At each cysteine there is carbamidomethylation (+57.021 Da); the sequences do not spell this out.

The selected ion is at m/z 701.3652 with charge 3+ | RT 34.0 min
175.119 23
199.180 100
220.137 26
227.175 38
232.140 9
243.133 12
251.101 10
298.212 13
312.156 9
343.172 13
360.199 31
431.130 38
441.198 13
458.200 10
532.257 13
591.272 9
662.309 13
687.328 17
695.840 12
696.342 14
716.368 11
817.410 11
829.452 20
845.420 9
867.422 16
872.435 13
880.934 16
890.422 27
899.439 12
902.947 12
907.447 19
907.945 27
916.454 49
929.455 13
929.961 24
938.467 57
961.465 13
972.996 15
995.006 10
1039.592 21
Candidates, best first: {"IIAATIENAQPILQIDNAR and a calcium ion in place of two protons (+37.947 Da), position not fixed by the fragments": 0.90}
Source protein: Keratin, type I cytoskeletal 16 (KRT16, P08779) | Position in protein: 178-196 | Species: Homo sapiens
Marked peaks:
- 199.180: a2
- 938.467: y17^2
- 227.175: b2
- 360.199: y3
- 929.961: y17-H2O^2 13C
- 175.119: y1
- 1039.592: y9
- 829.452: y7
- 867.422: y15^2
- 298.212: b3
- 343.172: y3-NH3
- 929.455: y17-H2O^2
- 902.947: y16^2
- 716.368: y6
- 458.200: y4-NH3
- 995.006: y18^2

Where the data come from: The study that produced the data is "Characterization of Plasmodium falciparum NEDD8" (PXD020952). Taxonomy: Plasmodium falciparum D10. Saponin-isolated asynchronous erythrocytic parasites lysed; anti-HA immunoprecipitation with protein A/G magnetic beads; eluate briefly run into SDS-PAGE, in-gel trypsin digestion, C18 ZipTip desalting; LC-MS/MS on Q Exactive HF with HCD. Experimental condition: strain: D10; material: asexual erythrocytic stage parasites (saponin-isolated); genotype: expressing HA-tagged PfNEDD8; treatment: anti-HA immunoprecipitation; medium: RPMI1640-albumax in human erythrocytes; time: asynchronous culture; extract: anti-HA immunoprecipitate, in-gel trypsin digest. Digested with trypsin. Instrument: Q Exactive HF (fragmentation by HCD).